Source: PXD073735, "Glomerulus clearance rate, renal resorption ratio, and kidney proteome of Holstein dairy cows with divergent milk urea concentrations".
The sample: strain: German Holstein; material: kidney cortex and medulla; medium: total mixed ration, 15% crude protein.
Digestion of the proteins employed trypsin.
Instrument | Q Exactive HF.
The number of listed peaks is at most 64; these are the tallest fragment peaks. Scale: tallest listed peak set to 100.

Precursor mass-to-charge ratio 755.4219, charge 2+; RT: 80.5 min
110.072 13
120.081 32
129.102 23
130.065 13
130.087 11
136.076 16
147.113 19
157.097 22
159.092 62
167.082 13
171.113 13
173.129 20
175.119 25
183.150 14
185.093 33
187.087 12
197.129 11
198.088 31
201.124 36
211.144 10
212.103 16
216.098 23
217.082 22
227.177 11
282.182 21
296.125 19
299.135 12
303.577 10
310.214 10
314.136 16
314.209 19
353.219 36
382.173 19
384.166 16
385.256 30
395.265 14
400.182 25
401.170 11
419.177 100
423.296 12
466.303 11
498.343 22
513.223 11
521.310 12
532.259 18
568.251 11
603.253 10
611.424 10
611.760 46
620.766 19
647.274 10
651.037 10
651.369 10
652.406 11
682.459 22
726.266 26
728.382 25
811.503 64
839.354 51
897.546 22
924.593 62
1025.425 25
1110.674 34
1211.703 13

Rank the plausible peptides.
1. SPNTWIEAILPLR (very high, 99%)

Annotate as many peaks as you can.
811.503 [y7], 924.593 [y8], 159.092 [W immonium], 1110.674 [y9], 185.093 [b2], 385.256 [y3], 175.119 [y1], 400.182 [b4], 498.343 [y4], 157.097 [a2], 682.459 [y6], 382.173 [b4-H2O], 395.265 [AILP internal], 167.082 [b2-H2O], 1211.703 [y10], 299.135 [b3], 568.251 [b5-H2O], 611.424 [y5]